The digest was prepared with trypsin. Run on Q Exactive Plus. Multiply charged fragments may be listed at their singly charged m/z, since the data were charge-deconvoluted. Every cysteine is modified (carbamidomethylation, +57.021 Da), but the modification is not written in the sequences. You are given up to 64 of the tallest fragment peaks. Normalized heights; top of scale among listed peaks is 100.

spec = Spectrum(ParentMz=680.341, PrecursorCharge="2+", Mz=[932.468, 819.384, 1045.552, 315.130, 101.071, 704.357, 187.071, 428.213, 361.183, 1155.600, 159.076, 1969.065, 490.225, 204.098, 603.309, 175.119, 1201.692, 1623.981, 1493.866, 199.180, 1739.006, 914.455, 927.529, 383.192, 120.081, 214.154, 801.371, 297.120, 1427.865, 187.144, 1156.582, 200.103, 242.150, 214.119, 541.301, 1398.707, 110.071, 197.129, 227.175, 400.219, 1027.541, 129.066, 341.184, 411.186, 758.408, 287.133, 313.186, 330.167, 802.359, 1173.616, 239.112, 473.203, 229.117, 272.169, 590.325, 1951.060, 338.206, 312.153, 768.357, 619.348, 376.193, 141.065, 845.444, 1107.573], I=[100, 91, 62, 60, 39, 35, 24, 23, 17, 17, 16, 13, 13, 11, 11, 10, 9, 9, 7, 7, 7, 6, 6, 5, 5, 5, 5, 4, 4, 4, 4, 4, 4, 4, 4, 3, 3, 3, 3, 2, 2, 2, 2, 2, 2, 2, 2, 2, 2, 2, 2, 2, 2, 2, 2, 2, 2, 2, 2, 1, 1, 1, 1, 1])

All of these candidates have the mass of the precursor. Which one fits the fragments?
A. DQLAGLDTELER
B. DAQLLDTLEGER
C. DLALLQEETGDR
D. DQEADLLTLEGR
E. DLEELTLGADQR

Choose B, DAQLLDTLEGER. Matched b and y fragment ions: 3 for A, 13 for B, 2 for C, 2 for D and 2 for E.

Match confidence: confident
Peak annotations: immonium Q at 101.071, a2 at 159.076, y1 at 175.119, b2 at 187.071, LL-CO internal at 199.180, AQ internal at 200.103, QL-CO internal at 214.154, LL internal at 227.175, LD internal at 229.117, QL internal at 242.150, a3 at 287.133, b3-H2O at 297.120, LDT-H2O internal at 312.153, AQL internal at 313.186, b3 at 315.130, LDT internal at 330.167, y3 at 361.183, a4 at 400.219, b4-NH3 at 411.186, b4 at 428.213, y4-NH3 at 473.203, y4 at 490.225, b5 at 541.301, y5 at 603.309, y6 at 704.357, y7-H2O at 801.371, y7-NH3 at 802.359, y7 at 819.384, y8-H2O at 914.455, y8 at 932.468, y9-H2O at 1027.541, y9 at 1045.552, y10-H2O at 1155.600, y10-NH3 at 1156.582, y10 at 1173.616